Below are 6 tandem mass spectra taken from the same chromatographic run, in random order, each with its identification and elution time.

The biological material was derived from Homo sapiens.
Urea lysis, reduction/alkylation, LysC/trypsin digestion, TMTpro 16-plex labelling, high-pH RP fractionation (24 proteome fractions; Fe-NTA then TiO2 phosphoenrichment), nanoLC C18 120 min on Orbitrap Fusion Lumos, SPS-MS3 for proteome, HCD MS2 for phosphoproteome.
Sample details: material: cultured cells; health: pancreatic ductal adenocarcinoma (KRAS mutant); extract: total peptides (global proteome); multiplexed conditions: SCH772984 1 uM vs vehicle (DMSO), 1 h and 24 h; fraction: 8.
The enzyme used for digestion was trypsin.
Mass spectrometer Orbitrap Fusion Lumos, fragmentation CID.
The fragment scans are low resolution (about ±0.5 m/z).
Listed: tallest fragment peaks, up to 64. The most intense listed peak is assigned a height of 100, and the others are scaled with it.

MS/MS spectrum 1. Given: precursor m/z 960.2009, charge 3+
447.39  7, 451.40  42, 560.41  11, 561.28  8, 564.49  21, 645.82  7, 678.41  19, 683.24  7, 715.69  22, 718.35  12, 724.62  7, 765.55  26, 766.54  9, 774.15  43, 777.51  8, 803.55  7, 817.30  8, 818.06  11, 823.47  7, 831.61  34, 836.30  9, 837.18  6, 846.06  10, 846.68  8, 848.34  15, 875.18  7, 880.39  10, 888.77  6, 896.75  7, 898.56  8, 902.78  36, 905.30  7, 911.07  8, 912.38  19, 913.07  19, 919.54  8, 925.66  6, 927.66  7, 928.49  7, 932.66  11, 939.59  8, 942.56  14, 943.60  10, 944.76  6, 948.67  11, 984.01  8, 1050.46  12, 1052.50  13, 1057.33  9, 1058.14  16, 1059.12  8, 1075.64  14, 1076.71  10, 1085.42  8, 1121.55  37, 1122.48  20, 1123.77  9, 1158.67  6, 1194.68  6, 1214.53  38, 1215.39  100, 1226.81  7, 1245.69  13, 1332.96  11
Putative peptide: (tmtpro)-LTESLAMAPASAVSGLYFSNLK(tmtpro) - confident, 99%
Matched peaks:
- 451.40: y1
- 564.49: y2
- 678.41: y3
- 724.62: b12^2+
- 765.55: y4
- 766.54: y4 iso1
- 774.15: b13^2+
- 846.06: b15^2+
- 848.34: b5
- 902.78: b16^2+
- 912.38: y5
- 919.54: b6
- 984.01: b17^2+
- 1050.46: b7
- 1075.64: y6
- 1076.71: y6 iso1
- 1121.55: b8
- 1122.48: b8 iso1
- 1214.53: b21^2+
- 1245.69: y8
- 1332.96: y9
Retention time: 109.0 min

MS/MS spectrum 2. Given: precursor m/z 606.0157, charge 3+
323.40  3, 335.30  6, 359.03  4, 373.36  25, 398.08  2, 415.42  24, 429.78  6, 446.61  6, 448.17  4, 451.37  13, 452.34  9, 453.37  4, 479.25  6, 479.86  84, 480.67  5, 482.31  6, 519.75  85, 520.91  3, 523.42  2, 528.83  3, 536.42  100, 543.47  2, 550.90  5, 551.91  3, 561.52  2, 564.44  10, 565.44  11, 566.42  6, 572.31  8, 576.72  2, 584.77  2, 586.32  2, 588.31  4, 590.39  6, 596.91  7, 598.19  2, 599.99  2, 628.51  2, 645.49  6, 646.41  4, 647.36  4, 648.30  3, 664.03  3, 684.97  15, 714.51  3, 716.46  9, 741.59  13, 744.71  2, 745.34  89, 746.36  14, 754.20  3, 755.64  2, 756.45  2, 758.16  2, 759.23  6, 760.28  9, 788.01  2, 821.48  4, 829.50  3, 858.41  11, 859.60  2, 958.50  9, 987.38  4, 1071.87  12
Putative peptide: (tmtpro)-QVLALELPEALC(cam)R - confident, 99%
Matched peaks:
- 335.30: y2
- 373.36: y6^2+
- 415.42: b5^2+
- 429.78: y7^2+
- 448.17: y3
- 479.86: b6^2+
- 536.42: b7^2+
- 550.90: y9^2+
- 586.32: y10^2+
- 645.49: b3
- 684.97: b10^2+
- 716.46: b4
- 741.59: b11^2+
- 745.34: y6
- 746.36: y6 iso1
- 829.50: b5
- 858.41: y7
- 859.60: y7 iso1
- 958.50: b6
- 987.38: y8
- 1071.87: b7
Retention time: 104.2 min

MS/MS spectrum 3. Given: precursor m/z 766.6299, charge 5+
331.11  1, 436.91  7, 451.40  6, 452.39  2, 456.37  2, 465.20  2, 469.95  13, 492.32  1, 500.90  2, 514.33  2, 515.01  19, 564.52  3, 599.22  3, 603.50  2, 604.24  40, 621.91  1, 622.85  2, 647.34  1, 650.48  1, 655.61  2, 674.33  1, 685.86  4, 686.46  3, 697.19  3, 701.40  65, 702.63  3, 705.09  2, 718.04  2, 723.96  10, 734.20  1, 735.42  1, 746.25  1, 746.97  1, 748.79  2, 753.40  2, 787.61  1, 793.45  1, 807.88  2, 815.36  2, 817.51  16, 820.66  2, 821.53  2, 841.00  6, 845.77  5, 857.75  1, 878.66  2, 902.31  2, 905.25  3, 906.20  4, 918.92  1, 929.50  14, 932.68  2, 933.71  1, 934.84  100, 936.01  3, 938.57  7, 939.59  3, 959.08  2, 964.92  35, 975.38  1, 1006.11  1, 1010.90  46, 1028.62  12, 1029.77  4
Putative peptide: (tmtpro)-FFTDNVPALVQGFHAAPQDVK(tmtpro)PNYLK(tmtpro) - confident, 99%
Matched peaks:
- 451.40: y1
- 469.95: y5^2+
- 515.01: b6^2+
- 564.52: y2
- 929.50: b5
- 934.84: y20^3+
- 938.57: y5
- 964.92: b21^3+
- 1010.90: b16^2+
- 1028.62: b6
- 1029.77: b6 iso1
Retention time: 105.4 min

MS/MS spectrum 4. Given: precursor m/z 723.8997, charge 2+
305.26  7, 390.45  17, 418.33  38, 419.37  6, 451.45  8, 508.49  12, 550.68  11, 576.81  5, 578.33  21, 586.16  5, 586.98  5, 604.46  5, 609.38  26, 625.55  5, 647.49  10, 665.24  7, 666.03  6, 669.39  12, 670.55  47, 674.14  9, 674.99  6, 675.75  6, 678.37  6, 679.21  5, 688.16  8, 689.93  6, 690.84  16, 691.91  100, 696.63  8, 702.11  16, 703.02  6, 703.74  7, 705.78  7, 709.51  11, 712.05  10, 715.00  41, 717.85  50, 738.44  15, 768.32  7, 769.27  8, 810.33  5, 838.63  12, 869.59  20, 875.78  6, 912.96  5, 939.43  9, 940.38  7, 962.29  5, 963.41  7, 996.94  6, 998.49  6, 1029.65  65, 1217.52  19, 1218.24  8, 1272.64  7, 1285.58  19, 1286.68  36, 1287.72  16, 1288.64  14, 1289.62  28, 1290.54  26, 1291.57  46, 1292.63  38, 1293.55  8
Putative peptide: (tmtpro)-IC(cam)METGK(tmtpro) - confident, 99%
Matched peaks:
- 390.45: a1
- 418.33: b1
- 419.37: b1 iso1
- 451.45: y1
- 508.49: y2
- 578.33: b2
- 609.38: y3
- 709.51: b3
- 715.00: precursor-H2O^2+
- 738.44: y4
- 838.63: b4
- 869.59: y5
- 939.43: b5
- 940.38: b5 iso1
- 1029.65: y6
Retention time: 49.8 min

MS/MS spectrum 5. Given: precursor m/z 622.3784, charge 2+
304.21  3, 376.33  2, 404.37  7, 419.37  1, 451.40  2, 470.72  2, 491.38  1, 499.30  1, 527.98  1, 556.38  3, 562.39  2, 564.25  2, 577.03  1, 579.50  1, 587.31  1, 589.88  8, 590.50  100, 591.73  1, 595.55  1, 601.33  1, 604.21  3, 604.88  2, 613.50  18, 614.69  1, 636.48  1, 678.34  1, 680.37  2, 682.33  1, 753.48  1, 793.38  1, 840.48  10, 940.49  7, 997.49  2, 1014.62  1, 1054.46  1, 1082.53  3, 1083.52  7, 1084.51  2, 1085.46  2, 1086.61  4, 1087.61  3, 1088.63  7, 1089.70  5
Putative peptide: (tmtpro)-VSAGSSK(tmtpro) - probable, 90%
Matched peaks:
- 376.33: a1
- 404.37: b1
- 451.40: y1
- 613.50: precursor-H2O^2+
- 840.48: y6
Retention time: 23.2 min

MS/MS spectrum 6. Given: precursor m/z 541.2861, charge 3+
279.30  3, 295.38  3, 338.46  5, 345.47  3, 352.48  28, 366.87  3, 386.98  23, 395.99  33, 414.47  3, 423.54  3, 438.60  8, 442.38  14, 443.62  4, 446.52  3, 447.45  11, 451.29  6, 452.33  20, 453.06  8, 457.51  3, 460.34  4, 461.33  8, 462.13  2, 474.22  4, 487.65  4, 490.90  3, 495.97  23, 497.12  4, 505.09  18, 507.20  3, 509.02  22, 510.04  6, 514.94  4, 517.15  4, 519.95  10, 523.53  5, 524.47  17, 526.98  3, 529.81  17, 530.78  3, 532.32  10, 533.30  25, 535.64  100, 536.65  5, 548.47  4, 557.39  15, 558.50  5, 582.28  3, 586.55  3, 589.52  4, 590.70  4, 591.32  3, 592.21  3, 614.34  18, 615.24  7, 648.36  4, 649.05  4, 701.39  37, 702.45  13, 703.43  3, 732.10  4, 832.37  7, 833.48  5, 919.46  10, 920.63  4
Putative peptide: (tmtpro)-HFNSMSGPATLR - confident, 99%
Matched peaks:
- 352.48: b3^2+
- 395.99: b4^2+
- 461.33: b5^2+
- 495.97: b6-H2O^2+
- 505.09: b6^2+
- 524.47: b7-H2O^2+
- 533.30: b7^2+
- 535.64: precursor-H2O^3+
- 557.39: y5
- 558.50: y5 iso1
- 614.34: y6
- 615.24: y6 iso1
- 701.39: y7
- 702.45: y7 iso1
- 832.37: y8
- 919.46: y9
- 920.63: y9 iso1
Retention time: 36.9 min